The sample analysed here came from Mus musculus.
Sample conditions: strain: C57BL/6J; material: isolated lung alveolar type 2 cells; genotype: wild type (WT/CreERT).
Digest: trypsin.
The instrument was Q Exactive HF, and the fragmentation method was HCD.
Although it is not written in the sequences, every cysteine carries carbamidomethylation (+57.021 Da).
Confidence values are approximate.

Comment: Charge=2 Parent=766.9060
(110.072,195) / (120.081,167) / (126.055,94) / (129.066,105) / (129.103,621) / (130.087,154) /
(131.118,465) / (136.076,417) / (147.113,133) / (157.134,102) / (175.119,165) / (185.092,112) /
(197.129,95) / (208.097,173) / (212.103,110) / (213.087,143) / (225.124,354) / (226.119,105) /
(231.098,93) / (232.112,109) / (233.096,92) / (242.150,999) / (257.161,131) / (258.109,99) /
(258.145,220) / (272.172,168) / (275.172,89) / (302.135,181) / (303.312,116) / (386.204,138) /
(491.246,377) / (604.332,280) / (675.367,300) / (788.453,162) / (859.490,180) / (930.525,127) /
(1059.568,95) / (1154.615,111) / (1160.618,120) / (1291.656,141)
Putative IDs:
1) LQMTEAALALSEQK (0.99)
Molecular formula: C65H113N17O23S
Matched intensity: 65%
Protein: Leucine-rich repeat-containing protein 45 (Lrrc45, Q8CIM1)
Position in protein: 305-318
Residues whose order the peaks leave open: L1-Q2, S11-E12
Interpreted peaks: 129.103 y_1-H2O+ | 130.087 y_1-NH3+ | 147.113 y_1+ | 213.087 internal TE-H2O | 225.124 b_2-NH3+ | 231.098 internal TE | 233.096 internal MT | 242.150 b_2+ | 257.161 y_2-H2O+ | 258.109 internal EQ | 258.145 y_2-NH3+ | 275.172 y_2+ | 302.135 internal TEA | 386.204 y_3-H2O+ | 491.246 y_4+ | 604.332 y_5+ | 675.367 y_6+ | 788.453 y_7+ | 859.490 y_8+ | 930.525 y_9+ | 1059.568 y_10+ | 1160.618 y_11+ | 1291.656 y_12+